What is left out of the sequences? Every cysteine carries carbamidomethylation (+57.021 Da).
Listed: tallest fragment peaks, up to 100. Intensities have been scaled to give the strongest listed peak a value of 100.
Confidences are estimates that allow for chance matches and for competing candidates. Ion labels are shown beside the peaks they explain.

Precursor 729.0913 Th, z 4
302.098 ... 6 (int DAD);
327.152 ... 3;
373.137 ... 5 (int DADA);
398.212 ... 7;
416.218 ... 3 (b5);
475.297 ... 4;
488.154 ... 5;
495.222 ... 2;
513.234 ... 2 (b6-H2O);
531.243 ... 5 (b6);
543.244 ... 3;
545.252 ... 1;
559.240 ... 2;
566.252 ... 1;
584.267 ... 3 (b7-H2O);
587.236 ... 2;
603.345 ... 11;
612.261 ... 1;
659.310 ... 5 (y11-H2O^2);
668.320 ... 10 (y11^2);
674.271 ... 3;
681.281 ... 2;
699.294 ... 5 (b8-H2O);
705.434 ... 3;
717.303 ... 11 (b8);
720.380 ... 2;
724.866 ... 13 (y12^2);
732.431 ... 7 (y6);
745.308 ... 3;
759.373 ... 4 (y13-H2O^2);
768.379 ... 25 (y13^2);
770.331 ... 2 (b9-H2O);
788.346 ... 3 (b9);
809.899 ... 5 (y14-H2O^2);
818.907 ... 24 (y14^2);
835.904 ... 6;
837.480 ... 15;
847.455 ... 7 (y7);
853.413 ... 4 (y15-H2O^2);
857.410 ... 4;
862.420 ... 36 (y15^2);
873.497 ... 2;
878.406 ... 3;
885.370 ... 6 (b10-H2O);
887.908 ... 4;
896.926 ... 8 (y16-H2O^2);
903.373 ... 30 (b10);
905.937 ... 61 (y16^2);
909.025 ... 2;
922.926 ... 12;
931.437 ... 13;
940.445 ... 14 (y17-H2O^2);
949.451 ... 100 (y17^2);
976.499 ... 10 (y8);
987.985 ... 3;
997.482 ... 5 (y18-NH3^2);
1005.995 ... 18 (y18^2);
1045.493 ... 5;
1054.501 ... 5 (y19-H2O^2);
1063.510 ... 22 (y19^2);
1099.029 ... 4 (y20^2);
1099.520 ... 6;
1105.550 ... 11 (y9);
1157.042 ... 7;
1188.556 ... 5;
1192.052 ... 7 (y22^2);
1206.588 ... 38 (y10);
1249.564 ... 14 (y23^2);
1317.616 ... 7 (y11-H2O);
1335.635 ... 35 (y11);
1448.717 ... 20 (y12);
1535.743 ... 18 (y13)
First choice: SAASVDADADLSSSTSLETEEDEKAKEK
Match probability: 99%
Molecular formula: C117H193N31O55
Mass error: +3.5 ppm
Share of listed intensity explained: 81%
Species: Arabidopsis thaliana
Observed mass: 2912.336 Da
Order not shown by the fragments: S1-V5, A7-D8, E23-K28

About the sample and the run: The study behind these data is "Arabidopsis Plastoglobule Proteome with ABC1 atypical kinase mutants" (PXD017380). In terms of species, the sample is from Arabidopsis thaliana. Conditions of this sample: strain: Col-0; time: 2.5 weeks growth; medium: soil, 16 hour photoperiod. Protease for the digest: trypsin. The instrument in this experiment was Q Exactive.